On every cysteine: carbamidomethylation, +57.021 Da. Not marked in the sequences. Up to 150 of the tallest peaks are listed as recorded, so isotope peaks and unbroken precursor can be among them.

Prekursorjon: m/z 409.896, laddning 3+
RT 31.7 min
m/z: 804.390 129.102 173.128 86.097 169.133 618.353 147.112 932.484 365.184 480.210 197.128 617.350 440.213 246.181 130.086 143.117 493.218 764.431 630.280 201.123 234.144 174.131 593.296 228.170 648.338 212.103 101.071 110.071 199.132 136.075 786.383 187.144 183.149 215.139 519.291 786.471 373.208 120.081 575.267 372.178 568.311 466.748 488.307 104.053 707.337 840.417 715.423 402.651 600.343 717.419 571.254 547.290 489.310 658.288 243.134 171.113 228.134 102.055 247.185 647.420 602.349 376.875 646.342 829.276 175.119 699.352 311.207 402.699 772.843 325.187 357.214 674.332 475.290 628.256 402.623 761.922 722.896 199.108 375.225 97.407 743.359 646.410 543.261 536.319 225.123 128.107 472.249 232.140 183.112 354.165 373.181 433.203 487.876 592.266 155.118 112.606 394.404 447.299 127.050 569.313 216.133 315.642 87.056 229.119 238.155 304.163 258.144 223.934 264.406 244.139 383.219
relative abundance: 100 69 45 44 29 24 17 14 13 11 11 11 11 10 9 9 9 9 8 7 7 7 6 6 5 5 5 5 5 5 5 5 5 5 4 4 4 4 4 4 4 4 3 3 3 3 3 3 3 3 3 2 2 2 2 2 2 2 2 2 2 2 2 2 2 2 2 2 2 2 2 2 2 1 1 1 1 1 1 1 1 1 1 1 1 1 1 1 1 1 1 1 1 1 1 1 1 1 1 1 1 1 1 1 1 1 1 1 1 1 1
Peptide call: VPVKPNIDMSK
Posterior probability: 0.99
Bond coverage: 10 of 10
Peaks accounted for:
  804.39 y7
  129.10 y1-H2O
  86.10 Imm-L/I
  169.13 a2
  618.35 b6-NH3
  147.11 y1
  932.48 y8
  365.18 y3
  480.21 y4
  197.13 b2
  440.21 internal-PNID
  130.09 y1-NH3
  201.12 internal-ID-CO
  234.14 y2
  593.30 y5
  228.17 internal-VK
  212.10 internal-PN
  786.38 y7-H2O
  466.75 y8^2
  104.05 Imm-M
  707.34 y6
  571.25 internal-PNIDM
  658.29 internal-PNIDMS
  228.13 internal-NI
  376.88 y10^3
  402.70 y7^2
  325.19 internal-PNI
  536.32 internal-PVKPN
  216.13 y2-H2O
  87.06 Imm-N
  229.12 internal-ID

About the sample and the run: organism=Schistosoma mansoni. Sample details: material: esophageal fragment of adult worm; time: adult, 45 days after mouse infection. Proteins were subjected to digestion with trypsin. Instrument for these spectra: Q Exactive HF.